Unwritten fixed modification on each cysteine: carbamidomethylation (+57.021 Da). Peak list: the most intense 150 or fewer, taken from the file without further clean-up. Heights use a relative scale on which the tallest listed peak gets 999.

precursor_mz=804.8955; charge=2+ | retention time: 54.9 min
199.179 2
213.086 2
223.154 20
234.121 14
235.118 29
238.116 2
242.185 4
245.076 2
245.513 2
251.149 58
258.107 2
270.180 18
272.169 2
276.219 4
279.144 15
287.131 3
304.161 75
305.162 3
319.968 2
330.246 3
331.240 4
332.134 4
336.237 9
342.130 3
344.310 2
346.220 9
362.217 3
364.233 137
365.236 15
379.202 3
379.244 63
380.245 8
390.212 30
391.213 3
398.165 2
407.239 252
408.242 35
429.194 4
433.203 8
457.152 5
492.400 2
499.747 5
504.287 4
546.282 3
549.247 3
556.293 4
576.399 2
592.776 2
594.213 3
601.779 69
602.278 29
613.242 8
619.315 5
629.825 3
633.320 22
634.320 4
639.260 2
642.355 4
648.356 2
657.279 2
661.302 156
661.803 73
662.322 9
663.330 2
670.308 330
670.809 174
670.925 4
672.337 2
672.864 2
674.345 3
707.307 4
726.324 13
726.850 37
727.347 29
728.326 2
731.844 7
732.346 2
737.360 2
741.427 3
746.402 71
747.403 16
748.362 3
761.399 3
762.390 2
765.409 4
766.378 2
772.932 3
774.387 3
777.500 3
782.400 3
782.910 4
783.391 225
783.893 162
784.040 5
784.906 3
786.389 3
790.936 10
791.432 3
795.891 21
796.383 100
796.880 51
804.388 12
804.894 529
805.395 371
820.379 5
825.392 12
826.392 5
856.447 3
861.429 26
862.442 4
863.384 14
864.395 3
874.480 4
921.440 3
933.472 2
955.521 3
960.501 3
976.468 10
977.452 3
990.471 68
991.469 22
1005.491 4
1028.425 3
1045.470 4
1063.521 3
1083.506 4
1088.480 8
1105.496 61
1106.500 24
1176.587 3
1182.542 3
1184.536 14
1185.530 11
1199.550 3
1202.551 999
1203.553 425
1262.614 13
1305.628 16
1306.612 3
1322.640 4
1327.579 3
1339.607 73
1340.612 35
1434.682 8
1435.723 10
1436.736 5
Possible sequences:
  [Carbamyl]-LIHPDEDISLEER: firm, 99%
PTMs: carbamylation on the N-terminus
Theoretical neutral mass: 1607.7791 Da
Share of listed intensity explained: 83%
Backbone bonds with an ion: 12 of 12
Taxon: Homo sapiens
Order not shown by the fragments: none
Annotation: 213.09 (PD internal), 223.15 (IH-28 internal), 235.12 (HP internal), 242.19 (a2), 245.08 (DE internal), 251.15 (IH internal), 270.18 (b2), 287.13 (y2-17), 304.16 (y2), 305.16 (y2 M+1), 342.13 (PDE internal), 379.24 (a3), 380.25 (a3 M+1), 407.24 (b3), 408.24 (b3 M+1), 433.20 (y3), 457.15 (PDED internal), 504.29 (b4), 546.28 (y4), 592.78 (y10-18^2+), 601.78 (y10^2+), 602.28 (y10^2+ M+1), 619.32 (b5), 633.32 (y5), 634.32 (y5 M+1), 661.30 (y11-18^2+), 661.80 (y11-18^2+ M+1), 670.31 (y11^2+), 670.81 (y11^2+ M+1), 726.85 (y12^2+), 727.35 (y12^2+ M+1), 746.40 (y6), 747.40 (y6 M+1), 748.36 (b6), 795.89 (parent-18^2+), 796.38 (parent-17^2+), 796.88 (parent-17^2+ M+1), 804.89 (parent^2+), 805.40 (parent^2+ M+1), 861.43 (y7), 863.38 (b7), 864.40 (b7 M+1), 976.47 (b8), 990.47 (y8), 991.47 (y8 M+1), 1088.48 (y9-17), 1105.50 (y9), 1106.50 (y9 M+1), 1176.59 (b10), 1184.54 (y10-18), 1185.53 (y10-18 M+1), 1202.55 (y10), 1203.55 (y10 M+1), 1305.63 (b11), 1339.61 (y11), 1340.61 (y11 M+1), 1434.68 (b12)

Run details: Sample source (organism): Homo sapiens. Sample conditions: strain: BT-474; material: cultured breast cancer cells; extract: full proteome, hydrophilic strong anion exchange fractionation; fraction: 23. Digestion enzyme: trypsin. Precursor fragmentation: HCD.